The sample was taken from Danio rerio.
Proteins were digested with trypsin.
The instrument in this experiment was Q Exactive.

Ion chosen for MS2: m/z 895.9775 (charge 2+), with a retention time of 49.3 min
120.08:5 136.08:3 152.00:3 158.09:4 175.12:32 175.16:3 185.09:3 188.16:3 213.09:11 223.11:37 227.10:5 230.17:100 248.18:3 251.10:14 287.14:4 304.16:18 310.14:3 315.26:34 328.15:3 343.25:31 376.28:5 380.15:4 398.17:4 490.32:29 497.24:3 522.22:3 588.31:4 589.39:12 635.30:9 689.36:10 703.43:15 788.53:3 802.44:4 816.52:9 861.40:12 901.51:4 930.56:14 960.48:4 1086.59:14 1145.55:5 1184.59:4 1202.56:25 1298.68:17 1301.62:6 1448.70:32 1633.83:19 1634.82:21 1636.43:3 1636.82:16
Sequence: [TMT6plex]-IFVGGLNPETTEER, firm, 99%
Elemental formula: C76[13C]4H128N19[15N]O26
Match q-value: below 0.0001
Protein: Heterogeneous nuclear ribonucleoprotein A/B (hnrnpaba, Q6NYU8)
Annotated peaks: 175.12 -> y1, 304.16 -> y2, 635.30 -> y5, 861.40 -> y7, 1145.55 -> y10, 1202.56 -> y11, 1301.62 -> y12, 1448.70 -> y13, 343.25 -> b1, 490.32 -> b2, 589.39 -> b3, 703.43 -> b5, 816.52 -> b6, 930.56 -> b7, 158.09 -> y1-NH3, 287.14 -> y2-NH3, 315.26 -> a1, 788.53 -> a6, 227.10 -> int(PE), 310.14 -> int(PET-H2O), 328.15 -> int(PET), 120.08 -> immonium F, 230.17 -> cleaved tag